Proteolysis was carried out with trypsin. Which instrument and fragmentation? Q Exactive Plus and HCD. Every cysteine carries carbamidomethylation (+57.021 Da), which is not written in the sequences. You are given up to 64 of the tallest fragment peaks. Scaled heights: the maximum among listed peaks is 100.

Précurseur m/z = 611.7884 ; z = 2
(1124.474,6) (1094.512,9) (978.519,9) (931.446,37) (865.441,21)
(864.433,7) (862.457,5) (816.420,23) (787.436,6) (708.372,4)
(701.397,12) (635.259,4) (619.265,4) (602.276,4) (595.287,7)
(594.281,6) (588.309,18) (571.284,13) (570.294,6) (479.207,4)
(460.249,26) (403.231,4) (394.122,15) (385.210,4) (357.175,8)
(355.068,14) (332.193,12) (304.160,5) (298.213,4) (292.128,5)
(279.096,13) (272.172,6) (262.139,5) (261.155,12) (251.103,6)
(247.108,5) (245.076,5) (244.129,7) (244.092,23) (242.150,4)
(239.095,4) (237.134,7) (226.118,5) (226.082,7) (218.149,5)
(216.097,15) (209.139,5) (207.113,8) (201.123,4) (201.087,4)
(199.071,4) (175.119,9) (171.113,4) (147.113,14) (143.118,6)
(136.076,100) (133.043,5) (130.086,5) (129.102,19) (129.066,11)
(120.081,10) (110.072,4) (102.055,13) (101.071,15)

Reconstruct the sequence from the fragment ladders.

Taking the precursor at m/z 611.7884 with its charge of 2+, we get a neutral mass of 1221.562 Da.

y series, read from the C-terminus, starting from water plus a proton (19.018):
y1 147.113: +128.095 = K
y2 261.155: +114.042 = N
y3 332.193: +71.038 = A
y4 403.231: +71.038 = A
y5 460.249: +57.018 = G
y6 588.309: +128.060 = Q
y7 701.397: +113.088 = L/I
y8 816.420: +115.023 = D
y9 931.446: +115.026 = D
y10 1094.512: +163.066 = Y
Delta mass, final y ion to intact peptide (MH+): 128.06 = a mass that would fit Q, or A + G

b series, N-terminal end first, starting from the mass of a proton (1.007):
b(n) 129.066: +128.059 = a mass that would fit Q, or A + G
b(n) 292.128: +163.062 = Y
b(n) 635.259: +343.131 = a gap of unknown composition

That gives [gap 128.059]YDDLQGAANK; these steps do not settle the rest. I and L are not distinguished.

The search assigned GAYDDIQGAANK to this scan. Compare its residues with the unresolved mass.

GA weighs 128.059, for the gap of 128.059.
The whole peptide comes to 1221.563 Da, against 1221.562 measured.

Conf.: very high, 99%
Peak labels:
147.113  y1
261.155  y2
332.193  y3
403.231  y4
460.249  y5
588.309  y6
701.397  y7
816.420  y8
931.446  y9
1094.512  y10
129.066  b2
292.128  b3
635.259  b6
129.102  y1-H2O
130.086  y1-NH3
244.129  y2-NH3
571.284  y6-NH3
101.071  a2
242.150  internal-IQ
251.103  internal-YD-CO
279.096  internal-YD
357.175  internal-DIQ
394.122  internal-YDD
136.076  Y immonium